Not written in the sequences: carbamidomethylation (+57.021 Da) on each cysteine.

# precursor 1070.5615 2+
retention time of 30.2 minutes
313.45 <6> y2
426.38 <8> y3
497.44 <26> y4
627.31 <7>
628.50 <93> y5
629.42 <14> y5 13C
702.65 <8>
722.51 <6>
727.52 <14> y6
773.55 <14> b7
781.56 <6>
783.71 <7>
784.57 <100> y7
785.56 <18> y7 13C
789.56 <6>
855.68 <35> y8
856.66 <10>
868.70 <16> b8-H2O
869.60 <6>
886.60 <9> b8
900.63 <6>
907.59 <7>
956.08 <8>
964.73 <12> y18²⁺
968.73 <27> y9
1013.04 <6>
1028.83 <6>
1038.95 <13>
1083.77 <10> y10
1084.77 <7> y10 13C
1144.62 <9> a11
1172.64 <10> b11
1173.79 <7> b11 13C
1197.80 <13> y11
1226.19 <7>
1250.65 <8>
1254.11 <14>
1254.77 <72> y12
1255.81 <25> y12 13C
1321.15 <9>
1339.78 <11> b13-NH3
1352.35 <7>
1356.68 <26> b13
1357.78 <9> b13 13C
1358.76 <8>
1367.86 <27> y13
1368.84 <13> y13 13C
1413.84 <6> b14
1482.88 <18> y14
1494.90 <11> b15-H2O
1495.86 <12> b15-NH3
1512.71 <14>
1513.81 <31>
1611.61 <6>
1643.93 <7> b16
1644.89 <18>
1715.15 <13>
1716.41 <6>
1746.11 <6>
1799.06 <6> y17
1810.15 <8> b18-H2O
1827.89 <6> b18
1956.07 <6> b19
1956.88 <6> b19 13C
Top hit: VIESTQDLGNDLAGVMALQR[Label:13C(6)15N(4)] (confidence 99%)
Mods: a heavy SILAC label on R20 | Molecular formula: C83[13C]6H152N22[15N]4O32S | Monoisotopic mass: 2139.0869 Da | Matched intensity: 74% | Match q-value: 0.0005 | Protein match: Spectrin beta chain, non-erythrocytic 1 (Sptbn1, Q62261) | Residues: 977-996 | Taxon: Mus musculus | Observed mass: 2139.108 Da | Stretches of unproven order: V1-I2, S4-Q6

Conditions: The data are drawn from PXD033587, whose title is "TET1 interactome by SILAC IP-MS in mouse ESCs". The sample comes from Mus musculus. Conditions of this sample: material: embryonic stem cells; silac mix: empty vector IP (light) vs Tet1 FLAG IP (heavy). The proteins had been digested by trypsin. The mass spectrometer used was LTQ Orbitrap Velos, with CID as the fragmentation method. Fragments were measured at unit resolution, so match them within 0.5 m/z.